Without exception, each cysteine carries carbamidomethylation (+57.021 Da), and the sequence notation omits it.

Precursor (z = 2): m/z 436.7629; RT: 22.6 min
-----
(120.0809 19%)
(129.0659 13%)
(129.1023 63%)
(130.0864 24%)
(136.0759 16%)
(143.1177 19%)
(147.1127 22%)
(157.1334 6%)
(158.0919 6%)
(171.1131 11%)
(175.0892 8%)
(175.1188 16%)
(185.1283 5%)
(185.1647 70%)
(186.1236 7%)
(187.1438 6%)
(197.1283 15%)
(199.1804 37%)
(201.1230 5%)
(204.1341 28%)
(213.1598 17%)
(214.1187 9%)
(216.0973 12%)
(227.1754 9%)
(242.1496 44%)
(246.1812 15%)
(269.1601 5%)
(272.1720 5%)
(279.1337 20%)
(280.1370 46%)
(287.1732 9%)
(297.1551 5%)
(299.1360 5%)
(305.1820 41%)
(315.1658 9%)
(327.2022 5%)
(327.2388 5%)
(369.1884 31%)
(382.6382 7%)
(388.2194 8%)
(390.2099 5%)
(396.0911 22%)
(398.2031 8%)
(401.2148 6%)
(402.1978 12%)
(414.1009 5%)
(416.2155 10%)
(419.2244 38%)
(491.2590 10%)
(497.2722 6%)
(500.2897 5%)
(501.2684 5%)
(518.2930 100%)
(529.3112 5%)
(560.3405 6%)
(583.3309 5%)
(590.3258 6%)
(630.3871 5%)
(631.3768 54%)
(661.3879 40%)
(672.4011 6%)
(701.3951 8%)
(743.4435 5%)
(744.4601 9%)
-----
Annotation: {"147.1127": "y1 +K", "204.1341": "y2 +G", "305.1820": "y3 +T", "419.2244": "y4 +N", "518.2930": "y5 +V", "631.3768": "y6 +I", "744.4601": "y7 +L", "129.0659": "b2 +GA", "242.1496": "b3 +L", "129.1023": "y1-H2O", "130.0864": "y1-NH3", "186.1236": "y2-H2O", "287.1732": "y3-H2O", "401.2148": "y4-H2O", "402.1978": "y4-NH3", "501.2684": "y5-NH3", "297.1551": "internal VNT-H2O", "315.1658": "internal VNT", "327.2022": "internal IVN"}
Leading candidate: GALIVNTGK
Estimated confidence: 0.99
Runners-up: none
Backbone bonds with an ion: 7 of 8; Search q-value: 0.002; Observed mass: 871.511 Da

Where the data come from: Sample details: organism: Clostridium kluyveri-dominated enrichment culture; material: cell pellet; medium: mineral medium. Digestion protease: trypsin. How were the spectra acquired? On Q Exactive, using HCD.